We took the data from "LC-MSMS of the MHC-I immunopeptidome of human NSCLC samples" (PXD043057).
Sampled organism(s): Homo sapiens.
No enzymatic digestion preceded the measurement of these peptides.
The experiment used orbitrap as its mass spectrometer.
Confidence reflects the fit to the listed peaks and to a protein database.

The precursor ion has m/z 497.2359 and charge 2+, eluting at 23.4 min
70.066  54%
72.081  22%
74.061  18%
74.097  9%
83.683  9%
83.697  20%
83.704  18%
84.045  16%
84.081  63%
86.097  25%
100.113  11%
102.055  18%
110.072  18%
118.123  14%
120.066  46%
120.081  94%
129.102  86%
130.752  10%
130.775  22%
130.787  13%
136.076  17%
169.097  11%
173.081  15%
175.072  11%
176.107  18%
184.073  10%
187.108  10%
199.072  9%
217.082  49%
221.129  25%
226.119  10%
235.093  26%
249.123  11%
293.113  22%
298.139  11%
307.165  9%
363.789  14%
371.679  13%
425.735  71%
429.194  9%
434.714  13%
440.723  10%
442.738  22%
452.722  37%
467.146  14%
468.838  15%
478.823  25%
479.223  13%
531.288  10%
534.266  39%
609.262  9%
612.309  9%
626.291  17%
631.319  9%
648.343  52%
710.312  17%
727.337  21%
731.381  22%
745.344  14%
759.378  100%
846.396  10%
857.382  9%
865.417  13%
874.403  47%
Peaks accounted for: 70.066 [P immonium], 74.061 [T immonium], 84.045 [E-H2O immonium], 102.055 [y1-H2O], 120.066 [y1], 120.081 [F immonium], 217.082 [y2-H2O], 221.129 [a2], 235.093 [y2], 249.123 [b2], 371.679 [b6-NH3++], 429.194 [b7-NH3++], 534.266 [b4], 631.319 [b5], 727.337 [y6-H2O], 731.381 [a6], 745.344 [y6], 759.378 [b6], 846.396 [y7], 857.382 [b7-NH3], 874.403 [b7]
Sequence: FTREPQDT
Reliability: 0.99
Elemental formula: C42H64N12O16 | Calculated monoisotopic mass: 992.4563 Da | Error: +0.9 ppm | Intensity explained: 43% | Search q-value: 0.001 | From protein: Clusterin (CLU, P10909) | Organism: Homo sapiens | Measured neutral mass: 992.457 Da | Stretches of unproven order: R3-E4